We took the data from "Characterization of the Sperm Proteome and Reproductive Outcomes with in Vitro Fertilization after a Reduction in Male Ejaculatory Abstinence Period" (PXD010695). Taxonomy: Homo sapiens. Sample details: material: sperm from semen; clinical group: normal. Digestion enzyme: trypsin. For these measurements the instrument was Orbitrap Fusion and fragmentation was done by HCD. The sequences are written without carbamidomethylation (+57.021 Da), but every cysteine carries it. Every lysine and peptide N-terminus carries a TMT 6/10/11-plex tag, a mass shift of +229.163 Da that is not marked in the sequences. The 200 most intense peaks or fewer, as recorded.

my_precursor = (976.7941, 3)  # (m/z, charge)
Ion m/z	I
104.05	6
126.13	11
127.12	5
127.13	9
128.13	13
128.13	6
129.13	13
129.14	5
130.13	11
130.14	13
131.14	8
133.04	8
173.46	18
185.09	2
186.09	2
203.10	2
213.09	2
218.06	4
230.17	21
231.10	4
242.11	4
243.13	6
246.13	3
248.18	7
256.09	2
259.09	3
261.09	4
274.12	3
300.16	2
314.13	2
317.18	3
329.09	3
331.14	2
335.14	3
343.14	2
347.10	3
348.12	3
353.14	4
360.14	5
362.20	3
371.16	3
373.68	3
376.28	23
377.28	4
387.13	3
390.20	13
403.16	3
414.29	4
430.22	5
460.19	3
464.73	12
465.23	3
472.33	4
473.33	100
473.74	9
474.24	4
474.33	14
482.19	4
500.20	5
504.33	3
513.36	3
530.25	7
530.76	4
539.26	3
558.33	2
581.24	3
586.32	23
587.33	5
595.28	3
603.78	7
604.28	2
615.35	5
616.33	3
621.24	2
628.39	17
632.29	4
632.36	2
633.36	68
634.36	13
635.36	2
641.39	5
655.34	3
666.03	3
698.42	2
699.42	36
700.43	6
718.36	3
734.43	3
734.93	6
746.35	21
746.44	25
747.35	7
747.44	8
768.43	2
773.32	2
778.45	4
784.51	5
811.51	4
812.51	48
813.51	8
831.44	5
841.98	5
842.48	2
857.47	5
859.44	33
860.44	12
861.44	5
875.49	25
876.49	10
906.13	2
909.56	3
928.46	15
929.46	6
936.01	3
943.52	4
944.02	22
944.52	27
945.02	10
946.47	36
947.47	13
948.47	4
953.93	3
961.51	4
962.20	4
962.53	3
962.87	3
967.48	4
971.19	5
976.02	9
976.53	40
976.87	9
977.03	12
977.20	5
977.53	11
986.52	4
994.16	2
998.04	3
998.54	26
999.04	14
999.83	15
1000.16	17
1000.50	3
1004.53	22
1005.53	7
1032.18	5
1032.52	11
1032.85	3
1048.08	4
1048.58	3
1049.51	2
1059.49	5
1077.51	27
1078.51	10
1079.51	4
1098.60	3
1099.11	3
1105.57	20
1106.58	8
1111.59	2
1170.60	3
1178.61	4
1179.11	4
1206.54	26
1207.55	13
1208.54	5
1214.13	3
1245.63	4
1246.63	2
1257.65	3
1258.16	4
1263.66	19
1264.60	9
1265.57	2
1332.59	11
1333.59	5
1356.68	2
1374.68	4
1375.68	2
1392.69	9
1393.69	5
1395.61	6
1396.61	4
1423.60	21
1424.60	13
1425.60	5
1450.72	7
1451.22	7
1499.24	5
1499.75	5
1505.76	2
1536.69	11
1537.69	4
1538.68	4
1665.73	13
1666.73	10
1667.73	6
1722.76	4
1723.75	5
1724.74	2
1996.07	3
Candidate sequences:
- CPVCLSMEGCLEGTTEEICPK (very high)
Mods: only the fixed ones; Formula: C115[13C]8H204N28[15N]2O41S5; Calculated mass: 2927.3613 Da; Share of listed intensity explained: 58%; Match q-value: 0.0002; Source protein: CD177 antigen (CD177, Q8N6Q3); Neutral mass: 2927.360 Da
Annotated peaks: 376.28: y_1, 473.33: y_2, 633.36: y_3, 317.18: y_3 2+, 746.44: y_4, 875.49: y_5, 1004.53: y_6, 1105.57: y_7, 1392.69: y_10, 1505.76: y_11, 390.20: b_1, 586.32: b_3, 746.35: b_4, 859.44: b_5, 946.47: b_6, 1077.51: b_7, 1206.54: b_8, 1423.60: b_10, 1536.69: b_11, 1665.73: b_12, 1722.76: b_13, 615.35: y_3-H2O, 616.33: y_3-NH3, 857.47: y_5-H2O, 986.52: y_6-H2O, 1245.63: y_9-H2O, 1374.68: y_10-H2O, 928.46: b_6-H2O, 1059.49: b_7-H2O, 362.20: a_1, 558.33: a_3, 718.36: a_4, 831.44: a_5, 1049.51: a_7, 1395.61: a_10, 185.09: internal TT-H2O, 203.10: internal TT, 213.09: internal TE-H2O, 218.06: internal GC, 231.10: internal TE, 243.13: internal LE, 246.13: internal CL-CO, 259.09: internal EE, 261.09: internal ME, 274.12: internal CL, 300.16: internal LEG, 329.09: internal EGC-H2O, 331.14: internal GCL, 347.10: internal EGC, 348.12: internal SME, 360.14: internal TEE, 403.16: internal CLE, 460.19: internal EGCL, 104.05: imm. M, 133.04: imm. C(cam), 230.17: cleaved tag, 126.13: tag reporter, 127.12: tag reporter, 127.13: tag reporter, 128.13: tag reporter, 128.13: tag reporter, 129.13: tag reporter, 129.14: tag reporter, 130.13: tag reporter, 130.14: tag reporter, 131.14: tag reporter, 377.28: y_1 iso1, 474.33: y_2 iso1, 587.33: b_3 iso1, 634.36: y_3 iso1, 635.36: y_3 iso2, 747.35: b_4 iso1, 860.44: b_5 iso1, 861.44: b_5 iso2, 876.49: y_5 iso1, 929.46: b_6-H2O iso1, 947.47: b_6 iso1, 948.47: b_6 iso2, 1005.53: y_6 iso1, 1078.51: b_7 iso1, 1079.51: b_7 iso2, 1106.58: y_7 iso1, 1207.55: b_8 iso1, 1246.63: y_9-H2O iso1, 1375.68: y_10-H2O iso1, 1393.69: y_10 iso1, 1396.61: a_10 iso1, 1424.60: b_10 iso1, 1425.60: b_10 iso2, 1537.69: b_11 iso1, 1666.73: b_12 iso1, 1667.73: b_12 iso2, 1723.75: b_13 iso1, 1724.74: b_13 iso2